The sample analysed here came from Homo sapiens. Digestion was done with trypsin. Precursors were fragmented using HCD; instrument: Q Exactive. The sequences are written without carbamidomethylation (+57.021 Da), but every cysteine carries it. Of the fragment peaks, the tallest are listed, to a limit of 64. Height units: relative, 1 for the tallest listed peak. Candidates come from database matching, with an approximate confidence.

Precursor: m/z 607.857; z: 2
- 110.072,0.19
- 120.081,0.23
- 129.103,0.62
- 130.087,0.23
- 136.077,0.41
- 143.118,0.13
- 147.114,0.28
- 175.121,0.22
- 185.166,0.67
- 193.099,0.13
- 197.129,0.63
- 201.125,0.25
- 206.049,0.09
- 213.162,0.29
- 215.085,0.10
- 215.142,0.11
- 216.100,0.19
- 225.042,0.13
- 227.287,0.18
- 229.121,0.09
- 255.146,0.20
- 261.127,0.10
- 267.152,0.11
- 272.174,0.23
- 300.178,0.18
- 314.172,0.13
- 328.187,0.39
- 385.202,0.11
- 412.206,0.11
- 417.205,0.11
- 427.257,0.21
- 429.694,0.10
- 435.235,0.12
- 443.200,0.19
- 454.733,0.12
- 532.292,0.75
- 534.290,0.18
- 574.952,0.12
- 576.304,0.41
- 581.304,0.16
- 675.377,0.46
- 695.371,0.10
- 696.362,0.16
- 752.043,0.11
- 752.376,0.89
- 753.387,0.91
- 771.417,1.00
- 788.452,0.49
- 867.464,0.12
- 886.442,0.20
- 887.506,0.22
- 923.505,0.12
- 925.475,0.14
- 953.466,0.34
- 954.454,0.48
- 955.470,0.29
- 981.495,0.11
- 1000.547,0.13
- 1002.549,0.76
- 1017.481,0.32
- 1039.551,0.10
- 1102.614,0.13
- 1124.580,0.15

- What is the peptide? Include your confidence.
  IVDVIVGKDEK
Confidence in the match: secure

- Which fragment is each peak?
  y1-H2O = 129.103 | y1-NH3 = 130.087 | y1 = 147.114 | a2 = 185.166 | b2 = 213.162 | internal VDV = 314.172 | b3 = 328.187 | b4 = 427.257 | y5 = 576.304 | y6 = 675.377 | y7-NH3 = 771.417 | y7 = 788.452 | y8 = 887.506 | y9 = 1002.549

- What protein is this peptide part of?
  MSL complex subunit 3 (MSL3, Q8N5Y2), residues 35 to 45.

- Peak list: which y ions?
  y1, y5, y6, y7, y8 and y9.